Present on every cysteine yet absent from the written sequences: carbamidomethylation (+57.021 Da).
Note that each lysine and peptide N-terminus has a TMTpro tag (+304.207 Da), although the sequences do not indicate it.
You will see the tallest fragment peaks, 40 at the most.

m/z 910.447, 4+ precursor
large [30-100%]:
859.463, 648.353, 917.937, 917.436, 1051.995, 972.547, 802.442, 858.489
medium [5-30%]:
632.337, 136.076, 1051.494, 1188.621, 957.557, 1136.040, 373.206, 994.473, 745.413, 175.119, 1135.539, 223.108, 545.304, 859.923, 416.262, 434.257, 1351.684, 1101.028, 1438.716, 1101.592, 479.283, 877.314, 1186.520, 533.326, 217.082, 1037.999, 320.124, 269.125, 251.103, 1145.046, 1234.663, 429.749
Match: EVDPLVYNMSHEDPGNVSYSEIGGLSEQIR
Certainty: 0.99
Elemental formula: C151[13C]7H245N39[15N]2O55S; Calculated monoisotopic mass: 3637.7531 Da; Bonds covered: 21 of 29; Neutral mass: 3637.759 Da
Identified fragments:
ion	m/z
immonium Y	136.076
y1	175.119
internal-SE	217.082
internal-SY-CO	223.108
internal-SY	251.103
internal-PGN	269.125
y3	416.262
b1	434.257
b2	533.326
y4	545.304
y5	632.337
b3	648.353
y7	802.442
b5	858.489
y8	859.463
b12^2	859.923
b13^2	917.436
b13^2 iso1	917.937
b6	957.557
y9	972.547
b15^2	994.473
b16^2	1051.494
b16^2 iso1	1051.995
b17^2	1101.028
y10	1101.592
b18-H2O^2	1135.539
b18-NH3^2	1136.040
y11	1188.621
b8	1234.663
y12	1351.684
y13	1438.716

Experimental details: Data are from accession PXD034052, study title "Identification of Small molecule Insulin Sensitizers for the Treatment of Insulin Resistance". Taxonomy: Mus musculus. Recorded for this sample: multiplex: pooled TMTpro-16plex channels of mixed experimental conditions. The peptides come from proteins digested with trypsin. Tandem mass spectra were obtained on Orbitrap Eclipse by means of HCD fragmentation.